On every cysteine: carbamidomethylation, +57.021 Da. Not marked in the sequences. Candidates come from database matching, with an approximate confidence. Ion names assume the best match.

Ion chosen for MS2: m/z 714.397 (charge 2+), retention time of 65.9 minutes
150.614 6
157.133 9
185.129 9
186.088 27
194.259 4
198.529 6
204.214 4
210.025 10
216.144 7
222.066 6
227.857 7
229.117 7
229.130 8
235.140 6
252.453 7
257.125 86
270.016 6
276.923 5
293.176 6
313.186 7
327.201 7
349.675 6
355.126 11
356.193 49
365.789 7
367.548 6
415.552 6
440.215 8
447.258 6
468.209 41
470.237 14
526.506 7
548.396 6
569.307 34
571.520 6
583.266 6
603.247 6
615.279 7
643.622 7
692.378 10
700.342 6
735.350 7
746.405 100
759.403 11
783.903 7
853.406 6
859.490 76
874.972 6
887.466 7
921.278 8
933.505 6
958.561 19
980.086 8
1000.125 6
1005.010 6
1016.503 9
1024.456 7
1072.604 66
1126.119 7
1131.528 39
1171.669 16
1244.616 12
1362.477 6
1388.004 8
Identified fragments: b2 186.088, a3 229.130, b3 257.125, int(VNV) 313.186, int(NVI) 327.201, b4 356.193, y5 447.258, b5 470.237, b6 569.307, y8 746.405, y9 859.490, y10 958.561, y11 1072.604, y12 1171.669
Matches:
  (+43.01)-AAAVNVIPTTTGAAK (90%)
Formula: C61H106N18O21
Calculated monoisotopic mass: 1426.7780 Da
Share of listed intensity explained: 55%
Organism: Dehalococcoides mccartyi
Observed mass: 1426.779 Da

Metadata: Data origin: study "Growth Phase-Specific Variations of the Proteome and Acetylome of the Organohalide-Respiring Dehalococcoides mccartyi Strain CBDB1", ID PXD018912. In terms of species, the sample is from Dehalococcoides mccartyi CBDB1. Recorded for this sample: strain: CBDB1; material: cells; medium: carbonate-buffered synthetic medium with acetate, hydrogen and 1,2,3-trichlorobenzene. The proteins underwent trypsin digestion.